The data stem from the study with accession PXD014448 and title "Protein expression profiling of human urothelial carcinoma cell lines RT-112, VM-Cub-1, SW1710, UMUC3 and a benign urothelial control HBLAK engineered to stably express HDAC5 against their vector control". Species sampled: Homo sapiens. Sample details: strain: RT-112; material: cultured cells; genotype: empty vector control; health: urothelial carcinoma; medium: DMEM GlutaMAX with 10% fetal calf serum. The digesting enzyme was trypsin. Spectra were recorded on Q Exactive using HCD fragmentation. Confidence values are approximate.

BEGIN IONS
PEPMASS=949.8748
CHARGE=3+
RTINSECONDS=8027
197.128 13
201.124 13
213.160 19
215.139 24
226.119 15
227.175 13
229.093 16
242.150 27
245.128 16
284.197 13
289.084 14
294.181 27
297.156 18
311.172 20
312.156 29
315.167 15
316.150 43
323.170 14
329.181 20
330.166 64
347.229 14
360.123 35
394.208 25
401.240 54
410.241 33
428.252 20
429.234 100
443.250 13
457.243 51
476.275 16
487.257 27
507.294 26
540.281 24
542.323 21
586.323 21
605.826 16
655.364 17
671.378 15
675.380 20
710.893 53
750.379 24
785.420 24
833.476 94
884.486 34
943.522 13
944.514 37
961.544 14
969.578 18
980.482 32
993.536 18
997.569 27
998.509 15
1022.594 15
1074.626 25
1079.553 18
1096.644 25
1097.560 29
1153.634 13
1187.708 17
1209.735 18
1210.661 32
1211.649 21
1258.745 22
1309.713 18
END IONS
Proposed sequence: ITDVIPPQAINEFTVLVLVNTIYFK
Confidence: probable, 90%
PTMs: none
Calculated mass: 2846.5834 Da
Explained intensity: 47%
Bond coverage: 12 of 24
Protein's organism: Bos taurus
Fragment annotation:
| m/z | ion |
|---|---|
| 294.181 | y2 |
| 457.243 | y3 |
| 671.378 | y5 |
| 785.420 | y6 |
| 884.486 | y7 |
| 997.569 | y8 |
| 1096.644 | y9 |
| 1209.735 | y10 |
| 1153.634 | y20^2 |
| 215.139 | b2 |
| 330.166 | b3 |
| 429.234 | b4 |
| 542.323 | b5 |
| 197.128 | b2-H2O |
| 312.156 | b3-H2O |
| 401.240 | a4 |
| 297.156 | internal-PQA |
| 311.172 | internal-NTI-H2O |
| 315.167 | internal-VNT |
| 316.150 | internal-TDV |
| 323.170 | internal-PPQ |
| 329.181 | internal-NTI |
| 394.208 | internal-PPQA |
| 410.241 | internal-PQAI |
| 428.252 | internal-LVNT |
| 507.294 | internal-PPQAI |